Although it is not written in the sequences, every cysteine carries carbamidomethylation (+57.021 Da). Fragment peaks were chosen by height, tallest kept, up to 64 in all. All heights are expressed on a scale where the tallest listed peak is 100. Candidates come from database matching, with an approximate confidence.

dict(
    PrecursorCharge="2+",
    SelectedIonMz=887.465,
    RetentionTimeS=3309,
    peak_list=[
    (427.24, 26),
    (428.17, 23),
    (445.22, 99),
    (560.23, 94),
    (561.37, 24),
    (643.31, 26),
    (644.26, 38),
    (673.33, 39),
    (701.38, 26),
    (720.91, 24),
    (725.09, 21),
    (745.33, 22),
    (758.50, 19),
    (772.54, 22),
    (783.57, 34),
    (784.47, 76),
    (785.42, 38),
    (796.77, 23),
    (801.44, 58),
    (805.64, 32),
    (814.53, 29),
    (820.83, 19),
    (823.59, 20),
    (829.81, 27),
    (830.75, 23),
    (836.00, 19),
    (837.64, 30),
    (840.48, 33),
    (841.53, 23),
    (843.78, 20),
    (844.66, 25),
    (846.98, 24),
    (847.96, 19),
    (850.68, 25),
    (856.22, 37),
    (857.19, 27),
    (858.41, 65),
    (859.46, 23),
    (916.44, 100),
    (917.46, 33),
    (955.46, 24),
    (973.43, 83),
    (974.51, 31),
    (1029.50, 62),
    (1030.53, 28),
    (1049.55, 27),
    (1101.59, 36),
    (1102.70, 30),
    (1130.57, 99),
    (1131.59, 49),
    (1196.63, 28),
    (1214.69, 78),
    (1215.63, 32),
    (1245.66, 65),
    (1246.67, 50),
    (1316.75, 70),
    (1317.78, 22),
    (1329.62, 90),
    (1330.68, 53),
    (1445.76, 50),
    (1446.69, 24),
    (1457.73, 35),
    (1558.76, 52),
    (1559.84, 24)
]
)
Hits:
1) SKLEADTIDQLN(deam)QAVK	98%
Mods: deamidation on N12
Formula: C75H128N20O29
Theoretical neutral mass: 1772.9156 Da
Explained intensity: 70%
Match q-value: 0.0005
Neutral mass: 1772.915 Da
Stretches of unproven order: S1-K2, A14-V15
Fragment matches: 916.44 y(8), 445.22 y(4), 1130.57 y(10), 560.23 y(5), 1329.62 b(12), 973.43 b(9), 1214.69 b(11), 1316.75 y(12), 1245.66 y(11), 858.41 b(8), 1029.50 y(9), 801.44 y(7), 1330.68 b(12) M+1, 1558.76 y(14), 1246.67 y(11) M+1, 1445.76 y(13), 1131.59 y(10) M+1, 673.33 y(6), 644.26 b(6), 1101.59 b(10), 1457.73 b(13), 917.46 y(8) M+1, 1215.63 b(11) M+1, 974.51 b(9) M+1, 1102.70 b(10) M+1, 814.53 b(15)^2+, 1196.63 b(11)-18, 1030.53 y(9) M+1, 427.24 y(4)-18, 955.46 b(9)-18, 561.37 y(5) M+1, 1446.69 y(13) M+1, 1559.84 y(14) M+1, 859.46 b(8) M+1, 745.33 b(7), 1317.78 y(12) M+1

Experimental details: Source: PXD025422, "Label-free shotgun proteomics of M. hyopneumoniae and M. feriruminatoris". The study's record names Mesomycoplasma hyopneumoniae 232 and Mycoplasma feriruminatoris. Conditions of this sample: strain: 232; material: cells; medium: Hayflick medium without glucose with 0.5% sodium pyruvate; time: 48 h growth. Cleavage enzyme: trypsin. Recorded with CID fragmentation (instrument: LTQ Orbitrap Velos). MS2 resolution: low (0.5 m/z tolerance).